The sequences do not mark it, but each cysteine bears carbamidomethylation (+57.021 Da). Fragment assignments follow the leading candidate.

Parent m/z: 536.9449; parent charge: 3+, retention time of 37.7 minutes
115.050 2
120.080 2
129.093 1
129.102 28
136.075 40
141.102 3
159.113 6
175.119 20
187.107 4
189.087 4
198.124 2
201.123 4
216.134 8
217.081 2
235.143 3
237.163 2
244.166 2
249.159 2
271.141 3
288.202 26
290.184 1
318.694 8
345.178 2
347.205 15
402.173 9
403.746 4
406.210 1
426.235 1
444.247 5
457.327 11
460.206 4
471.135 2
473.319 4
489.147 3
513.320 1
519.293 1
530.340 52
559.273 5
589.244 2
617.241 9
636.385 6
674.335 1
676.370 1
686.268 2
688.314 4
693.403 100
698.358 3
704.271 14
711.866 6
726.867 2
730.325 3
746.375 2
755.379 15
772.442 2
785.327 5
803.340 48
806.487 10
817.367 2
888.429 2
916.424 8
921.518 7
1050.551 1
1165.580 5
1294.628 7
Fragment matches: 136.075 (imm Y), 159.113 (a2), 175.119 (y1), 187.107 (b2), 198.124 (int. SK-H2O), 216.134 (int. SK), 288.202 (y2), 345.178 (int. SKE), 347.205 (y4++), 402.173 (b7++), 403.746 (y5++), 406.210 (int. YK(gg)), 426.235 (b4-H2O), 444.247 (b4), 460.206 (int. SKED), 489.147 (int. EDED), 519.293 (int. IYK(gg)), 530.340 (y3), 559.273 (b5), 676.370 (y4-NH3), 688.314 (b6), 693.403 (y4), 711.866 (y10++), 746.375 (y11-H2O++), 755.379 (y11++), 785.327 (b7-H2O), 803.340 (b7), 806.487 (y5), 888.429 (a8), 916.424 (b8), 921.518 (y6), 1050.551 (y7), 1165.580 (y8), 1294.628 (y9)
Leading candidate: VSKEDEDIYK(gg)LR
Posterior probability: 0.99
Lower-ranked matches: none
Molecular formula: C69H113N19O25 | Theoretical neutral mass: 1607.8155 Da | Protein: Serine/threonine-protein kinase PLK2 (Plk2, P53351) | Location: 385-396 | Precursor neutral mass: 1607.813 Da

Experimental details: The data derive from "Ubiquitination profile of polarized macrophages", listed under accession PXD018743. The specimen is from Mus musculus. The sample was digested using trypsin. The fragmentation method was HCD, and the measurements were made on Q Exactive.